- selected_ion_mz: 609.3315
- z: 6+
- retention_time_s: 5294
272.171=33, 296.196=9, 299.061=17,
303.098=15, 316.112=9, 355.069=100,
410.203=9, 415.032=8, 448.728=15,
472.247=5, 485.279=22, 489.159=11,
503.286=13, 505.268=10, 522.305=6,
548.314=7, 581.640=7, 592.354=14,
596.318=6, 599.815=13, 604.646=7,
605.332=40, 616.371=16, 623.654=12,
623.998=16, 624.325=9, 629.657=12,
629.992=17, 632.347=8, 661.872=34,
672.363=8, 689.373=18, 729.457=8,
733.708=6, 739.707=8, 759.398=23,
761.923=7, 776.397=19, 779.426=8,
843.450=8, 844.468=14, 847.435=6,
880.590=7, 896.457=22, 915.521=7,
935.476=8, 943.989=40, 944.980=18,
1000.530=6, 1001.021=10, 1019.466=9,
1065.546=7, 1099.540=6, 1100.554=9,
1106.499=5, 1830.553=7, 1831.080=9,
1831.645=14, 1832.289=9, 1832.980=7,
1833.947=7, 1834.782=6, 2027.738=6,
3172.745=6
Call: VSVHVIEGDHRTLLEGSGLESIISIIHSSLAEPR
Est. probability: 0.90
Chemical formula: C159H264N46O52
Calculated mass: 3649.9428 Da
Intensity explained: 36%
Bonds covered: 14 of 33
Protein match: Fatty acid synthase (FASN, P49327)
Fragment assignments: 272.171 [y2+]; 448.728 [y8++]; 472.247 [y4+]; 505.268 [y9++]; 522.305 [b5+]; 581.640 [b16+++]; 596.318 [y11-H2O++]; 605.332 [y11++]; 629.657 [b18+++]; 629.992 [b18+++ isotope]; 661.872 [y12++]; 672.363 [y6+]; 759.398 [y7+]; 761.923 [y14++]; 843.450 [b15++]; 896.457 [y8+]; 935.476 [b18-NH3++]; 943.989 [b18++]; 1000.530 [b19++]

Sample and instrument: Sample from Homo sapiens. GFP-Trap pull-down from transfected HEK293 lysates, on-bead trypsin/LysC digestion, C18 StageTip desalting; nanoLC (50 cm C18, 91 min gradient) on Q Exactive HF-X, data-dependent top-20 HCD, label-free quantification. Sample details: strain: HEK293; material: cell lysate; extract: GFP-Trap affinity pull-down. Protease for the digest: trypsin. Mass spectrometer: Q Exactive HF-X. Fragmentation method: HCD.